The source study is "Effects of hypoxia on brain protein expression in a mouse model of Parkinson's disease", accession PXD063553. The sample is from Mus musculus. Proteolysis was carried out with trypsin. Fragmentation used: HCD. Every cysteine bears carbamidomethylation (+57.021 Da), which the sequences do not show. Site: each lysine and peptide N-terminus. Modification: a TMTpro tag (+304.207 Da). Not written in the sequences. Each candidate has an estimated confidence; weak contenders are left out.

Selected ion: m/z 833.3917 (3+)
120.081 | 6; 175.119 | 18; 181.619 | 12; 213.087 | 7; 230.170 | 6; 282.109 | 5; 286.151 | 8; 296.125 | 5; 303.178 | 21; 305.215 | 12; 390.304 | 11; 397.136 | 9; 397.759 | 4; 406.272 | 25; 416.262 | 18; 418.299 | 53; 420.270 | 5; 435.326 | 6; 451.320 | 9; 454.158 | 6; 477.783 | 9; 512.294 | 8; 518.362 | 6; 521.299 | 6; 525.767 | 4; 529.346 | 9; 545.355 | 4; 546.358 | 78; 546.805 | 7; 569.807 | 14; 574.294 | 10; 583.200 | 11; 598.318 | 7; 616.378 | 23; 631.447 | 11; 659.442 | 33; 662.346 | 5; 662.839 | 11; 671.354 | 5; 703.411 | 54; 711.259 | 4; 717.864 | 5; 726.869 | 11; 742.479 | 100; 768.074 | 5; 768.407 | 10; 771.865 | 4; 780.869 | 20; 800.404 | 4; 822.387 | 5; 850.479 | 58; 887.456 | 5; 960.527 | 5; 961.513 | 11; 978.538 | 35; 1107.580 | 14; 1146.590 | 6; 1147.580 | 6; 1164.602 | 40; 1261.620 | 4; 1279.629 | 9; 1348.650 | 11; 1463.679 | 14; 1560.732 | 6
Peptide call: LQIT[Phospho]PDS[Phospho]N[Deamidated]GEQFSSLIQR (90%)
PTMs: phosphorylation on T4, phosphorylation on S7 and deamidation on N8
Molecular formula: C95[13C]7H167N25[15N]2O41P2
Calculated mass: 2497.1464 Da
Error: +2.8 ppm
Explained intensity: 75%
Bonds covered: 14 of 17
Protein: E3 ubiquitin-protein ligase NEDD4-like (Nedd4l, Q8CFI0)
Precursor neutral mass: 2497.153 Da
Residues the ladder does not order: T4-S7
Explained peaks: {"120.081": "immonium F", "175.119": "y1", "213.087": "int PD", "286.151": "y2-NH3", "303.178": "y2", "305.215": "intact tag", "390.304": "a1", "416.262": "y3", "418.299": "b1", "518.362": "a2", "529.346": "y4", "546.358": "b2", "574.294": "y10-NH3²⁺", "616.378": "y5", "631.447": "a3", "659.442": "b3", "703.411": "y6", "742.479": "b4-H3PO4", "780.869": "y14-H3PO4²⁺", "850.479": "y7", "960.527": "y8-H2O", "961.513": "y8-NH3", "978.538": "y8", "1107.580": "y9", "1146.590": "y10-H2O", "1147.580": "y10-NH3", "1164.602": "y10", "1261.620": "y11-H2O", "1279.629": "y11", "1348.650": "y12-H3PO4", "1463.679": "y13-H3PO4", "1560.732": "y14-H3PO4"}